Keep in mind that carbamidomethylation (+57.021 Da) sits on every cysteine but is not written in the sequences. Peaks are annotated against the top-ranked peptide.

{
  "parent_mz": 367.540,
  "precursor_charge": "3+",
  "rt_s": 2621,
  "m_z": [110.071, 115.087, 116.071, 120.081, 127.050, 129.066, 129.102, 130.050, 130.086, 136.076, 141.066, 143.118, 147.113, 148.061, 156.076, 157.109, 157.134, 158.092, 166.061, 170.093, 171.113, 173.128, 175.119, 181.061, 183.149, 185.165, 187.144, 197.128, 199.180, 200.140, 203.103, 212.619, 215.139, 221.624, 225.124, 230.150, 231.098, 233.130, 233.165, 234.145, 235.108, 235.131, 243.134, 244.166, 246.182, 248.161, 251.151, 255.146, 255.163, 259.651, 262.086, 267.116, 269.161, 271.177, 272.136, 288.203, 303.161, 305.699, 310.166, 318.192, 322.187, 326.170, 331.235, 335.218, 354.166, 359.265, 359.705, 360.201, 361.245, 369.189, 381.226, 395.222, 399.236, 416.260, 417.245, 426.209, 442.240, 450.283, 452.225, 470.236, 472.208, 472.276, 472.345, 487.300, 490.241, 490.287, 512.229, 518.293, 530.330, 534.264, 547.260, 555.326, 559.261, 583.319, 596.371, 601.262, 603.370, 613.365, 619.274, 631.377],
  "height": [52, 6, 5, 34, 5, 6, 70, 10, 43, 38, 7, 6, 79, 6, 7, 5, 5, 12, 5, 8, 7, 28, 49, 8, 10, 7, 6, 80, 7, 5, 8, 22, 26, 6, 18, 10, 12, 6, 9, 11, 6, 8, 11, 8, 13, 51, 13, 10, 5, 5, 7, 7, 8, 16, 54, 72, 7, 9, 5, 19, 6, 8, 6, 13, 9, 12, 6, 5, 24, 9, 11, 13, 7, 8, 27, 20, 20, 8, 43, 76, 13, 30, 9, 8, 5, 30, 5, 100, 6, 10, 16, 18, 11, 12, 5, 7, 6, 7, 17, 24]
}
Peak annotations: y4 518.29; b4 470.24; y2 288.20; b2 272.14; y1 175.12; b4-H2O 452.23; y3 417.25; y5 631.38; a4 442.24; a5 555.33; y2-NH3 271.18; b5 583.32; y1-NH3 158.09; b3 369.19; y3-H2O 399.24; y5-H2O 613.37; y4++ 259.65; y1-H2O 157.11
Peptide matches:
1. RDPTITEIR 0.99
Chemical formula: C46H81N15O16
Explained intensity: 32%
Observed mass: 1099.598 Da

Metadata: Proteins were cut into peptides with trypsin. Setup: Orbitrap Exploris 480, HCD.